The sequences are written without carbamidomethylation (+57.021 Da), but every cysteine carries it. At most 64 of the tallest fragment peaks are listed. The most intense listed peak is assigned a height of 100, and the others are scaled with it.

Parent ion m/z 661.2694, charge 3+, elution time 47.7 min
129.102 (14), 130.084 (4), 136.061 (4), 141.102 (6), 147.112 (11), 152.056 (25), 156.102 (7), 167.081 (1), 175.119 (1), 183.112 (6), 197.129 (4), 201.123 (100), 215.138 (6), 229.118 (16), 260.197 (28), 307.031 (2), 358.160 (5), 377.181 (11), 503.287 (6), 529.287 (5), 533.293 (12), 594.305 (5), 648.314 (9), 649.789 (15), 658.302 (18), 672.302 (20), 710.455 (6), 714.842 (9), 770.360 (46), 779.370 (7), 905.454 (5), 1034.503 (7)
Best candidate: DIEIS[+79.9663]T[+79.9663]EEEKDTGDLK [confident]
Mods: phosphorylation on S5 and phosphorylation on T6
Chemical formula: C75H126N18O40P2
Calculated mass: 1980.7854 Da
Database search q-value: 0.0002
From protein: La-related protein 7 (LARP7, Q4G0J3)
Location: 333-348
Precursor neutral mass: 1980.786 Da
Order not shown by the fragments: D1-I2, I4-E7, E9-K10, T12-D14
Peaks accounted for:
| m/z | ion |
|---|---|
| 201.123 | a_2 |
| 260.197 | y_2 |
| 229.118 | b_2 |
| 129.102 | y_1-H2O |
| 533.293 | y_5 |
| 147.112 | y_1 |
| 648.314 | y_6 |
| 1034.503 | y_9 |
| 905.454 | y_8 |
| 358.160 | b_3 |
| 130.084 | y_1-NH3 |

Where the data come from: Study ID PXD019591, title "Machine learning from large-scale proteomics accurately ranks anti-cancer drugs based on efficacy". The biological material was derived from Homo sapiens. Conditions of this sample: material: cancer cell line. Digestion protease: trypsin. The spectra were recorded on Q Exactive Plus.